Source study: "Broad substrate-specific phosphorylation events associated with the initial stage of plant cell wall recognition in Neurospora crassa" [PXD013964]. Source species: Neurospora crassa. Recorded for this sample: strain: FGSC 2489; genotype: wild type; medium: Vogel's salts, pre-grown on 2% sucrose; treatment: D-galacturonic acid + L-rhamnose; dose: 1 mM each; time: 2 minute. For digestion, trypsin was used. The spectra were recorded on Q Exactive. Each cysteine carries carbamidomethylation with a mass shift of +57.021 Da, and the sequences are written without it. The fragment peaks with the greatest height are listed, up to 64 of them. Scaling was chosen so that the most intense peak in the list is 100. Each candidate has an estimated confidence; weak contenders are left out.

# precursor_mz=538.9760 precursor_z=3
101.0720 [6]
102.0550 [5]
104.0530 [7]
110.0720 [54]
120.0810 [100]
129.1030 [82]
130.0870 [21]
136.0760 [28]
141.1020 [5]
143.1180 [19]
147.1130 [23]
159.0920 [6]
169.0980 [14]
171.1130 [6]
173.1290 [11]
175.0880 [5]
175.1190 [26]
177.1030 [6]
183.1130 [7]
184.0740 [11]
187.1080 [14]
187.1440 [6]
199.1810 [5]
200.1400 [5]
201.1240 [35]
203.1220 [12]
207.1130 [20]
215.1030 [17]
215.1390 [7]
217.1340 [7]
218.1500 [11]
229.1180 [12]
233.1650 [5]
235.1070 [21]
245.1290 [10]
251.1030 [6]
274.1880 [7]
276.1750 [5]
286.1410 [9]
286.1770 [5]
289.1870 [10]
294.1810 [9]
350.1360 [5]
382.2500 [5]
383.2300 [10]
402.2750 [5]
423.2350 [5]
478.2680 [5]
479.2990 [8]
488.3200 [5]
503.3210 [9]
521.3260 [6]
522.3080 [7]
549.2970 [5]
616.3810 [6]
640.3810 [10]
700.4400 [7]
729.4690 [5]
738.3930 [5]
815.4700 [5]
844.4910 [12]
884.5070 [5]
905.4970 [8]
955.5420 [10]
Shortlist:
#1 VDLGFKAMIHTLAAK: 0.90
PTMs: none
Chemical formula: C74H123N19O19S
Monoisotopic mass: 1613.8963 Da
Error: +6.1 ppm
Cleavages seen: 9 of 14
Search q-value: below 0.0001
Order not shown by the fragments: V1-D2, L3-K6, M8-I9
Peak annotations:
- M immonium, 104.0530
- H immonium, 110.0720
- F immonium, 120.0810
- y1-18, 129.1030
- y1-17, 130.0870
- int. LG-28, 143.1180
- y1, 147.1130
- int. LG, 171.1130
- a2, 187.1080
- int. TL-28, 187.1440
- y2-18, 200.1400
- y2-17, 201.1240
- b2, 215.1030
- int. TL, 215.1390
- y2, 218.1500
- int. DL, 229.1180
- int. DLG, 286.1410
- int. TLA, 286.1770
- y3, 289.1870
- y4, 402.2750
- int. HTLA, 423.2350
- y9(2+), 478.2680
- y5, 503.3210
- y6, 640.3810
- y8, 884.5070
- y9, 955.5420